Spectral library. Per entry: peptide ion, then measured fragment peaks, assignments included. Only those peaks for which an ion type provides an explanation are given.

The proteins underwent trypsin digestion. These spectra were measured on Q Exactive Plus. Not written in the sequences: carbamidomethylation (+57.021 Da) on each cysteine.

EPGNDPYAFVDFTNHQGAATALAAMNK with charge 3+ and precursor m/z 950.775
<peaks>
[199.108, 271] = a2
[209.092, 325] = b2-H2O
[227.102, 623] = b2
[261.156, 238] = y2
[287.098, 167] = int. GND
[332.161, 175] = int. PYA
[380.156, 196] = b4-H2O
[392.197, 243] = y3
[463.235, 215] = y4
[495.182, 999] = b5-H2O
[534.271, 188] = y5
[592.239, 155] = b6-H2O
[755.305, 203] = b7-H2O
[823.406, 149] = y16++
[880.917, 229] = y17++
[1003.994, 340] = y19++
[1004.493, 532] = y19++ 13C
[1018.537, 327] = y11
[1039.510, 579] = y20++
[1146.594, 135] = y12
[1147.595, 140] = y12 13C
[1169.570, 765] = y22++
[1283.655, 159] = y13
</peaks>
Posterior probability: 99%

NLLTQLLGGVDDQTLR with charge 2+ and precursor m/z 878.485
<peaks>
[175.119, 72] = y1
[200.139, 258] = a2
[215.138, 46] = int. LT
[228.134, 276] = b2
[230.113, 76] = int. TQ
[288.203, 30] = y2
[313.223, 41] = a3
[323.208, 30] = b3-H2O
[324.192, 29] = b3-NH3
[325.186, 49] = int. LTQ-H2O
[341.218, 308] = b3
[343.197, 99] = int. LTQ
[389.248, 37] = y3
[424.256, 74] = b4-H2O
[442.267, 96] = b4
[456.280, 49] = int. LLTQ
[517.308, 133] = y4
[552.311, 59] = b5-H2O
[553.302, 51] = b5-NH3
[570.324, 83] = b5
[632.336, 123] = y5
[655.418, 36] = a6
[665.398, 50] = b6-H2O
[666.384, 101] = b6-NH3
[683.407, 164] = b6
[747.361, 156] = y6
[778.482, 26] = b7-H2O
[779.472, 55] = b7-NH3
[796.487, 44] = b7
[846.434, 67] = y7
[853.516, 14] = b8
[869.482, 15] = prec-H2O++
[869.973, 15] = prec-NH3++
[903.451, 239] = y8
[960.473, 999] = y9
[1073.556, 576] = y10
[1186.641, 269] = y11
[1296.690, 26] = y12-H2O
[1297.668, 75] = y12-NH3
[1314.699, 151] = y12
[1415.752, 291] = y13
[1528.831, 54] = y14
</peaks>
Posterior probability: 99%

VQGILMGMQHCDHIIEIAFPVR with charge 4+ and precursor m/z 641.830
<peaks>
[186.087, 146] = int. QG
[211.107, 428] = b2-NH3
[215.138, 92] = int. IE-CO
[228.134, 656] = b2
[243.133, 138] = int. IE
[284.196, 371] = int. GIL
[285.156, 283] = b3
[299.171, 217] = int. QGI
[354.212, 135] = y3-NH3
[371.239, 451] = y3
[518.307, 476] = y4
[589.345, 767] = y5
[685.329, 169] = y17+++
[702.427, 538] = y6
[723.024, 205] = y18+++
[723.358, 382] = y18+++ 13C
[735.376, 110] = y12++
[754.333, 202] = b13++
[779.722, 216] = y20+++
[780.059, 344] = y20+++ 13C
[803.908, 304] = y13++
[831.470, 999] = y7
[867.929, 111] = y14++
[933.457, 145] = y15++
[944.553, 892] = y8
[952.968, 90] = y16-H2O++
[961.968, 807] = y16++
[1027.490, 519] = y17++
[1057.646, 226] = y9
[1084.029, 290] = y18++
[1194.690, 100] = y10
[1469.763, 83] = y12
</peaks>
Posterior probability: 99%

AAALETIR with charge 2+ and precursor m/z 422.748
<peaks>
[74.061, 28] = imm. T
[84.045, 40] = imm. E-H2O
[86.097, 870] = imm. L/I
[102.055, 42] = imm. E
[115.087, 940] = a2
[143.081, 999] = b2
[157.133, 337] = int. AL-CO
[158.092, 26] = y1-NH3
[175.119, 214] = y1
[185.128, 201] = int. AL
[187.144, 84] = int. TI-CO
[197.129, 29] = int. TI-H2O
[214.118, 454] = b3
[215.139, 98] = int. TI
[243.133, 75] = int. LE
[271.177, 27] = y2-NH3
[288.202, 44] = y2
[314.171, 29] = int. ALE
[316.191, 89] = y5++
[389.250, 286] = y3
[500.281, 69] = y4-H2O
[518.293, 770] = y4
[631.376, 442] = y5
[702.413, 611] = y6
[773.445, 52] = y7
</peaks>
Posterior probability: 99%

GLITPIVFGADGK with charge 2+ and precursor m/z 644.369
<peaks>
[120.081, 85] = imm. F
[129.102, 56] = y1-H2O
[143.118, 253] = a2
[147.112, 16] = y1
[171.112, 221] = b2
[183.148, 111] = int. PI-CO
[186.123, 14] = y2-H2O
[187.143, 82] = int. IT-CO
[197.128, 30] = int. IT-H2O
[199.107, 14] = int. TP
[204.133, 107] = y2
[211.143, 85] = int. PI
[215.138, 354] = int. IT
[284.196, 255] = b3
[310.212, 95] = int. PIV
[312.190, 15] = int. ITP
[319.160, 36] = y3
[328.222, 16] = int. LIT
[367.233, 69] = b4-H2O
[385.243, 307] = b4
[390.196, 36] = y4
[411.258, 33] = int. TPIV
[447.218, 164] = y5
[452.249, 330] = y9++
[502.773, 114] = y10++
[550.309, 35] = y11-H2O++
[576.274, 32] = y6-H2O
[585.338, 29] = int. PIVFGA
[594.285, 298] = y6
[635.363, 51] = prec-H2O++
[693.356, 295] = y7
[806.439, 106] = y8
[885.478, 33] = y9-H2O
[903.490, 999] = y9
[1004.537, 330] = y10
[1117.617, 66] = y11
</peaks>
Posterior probability: 99%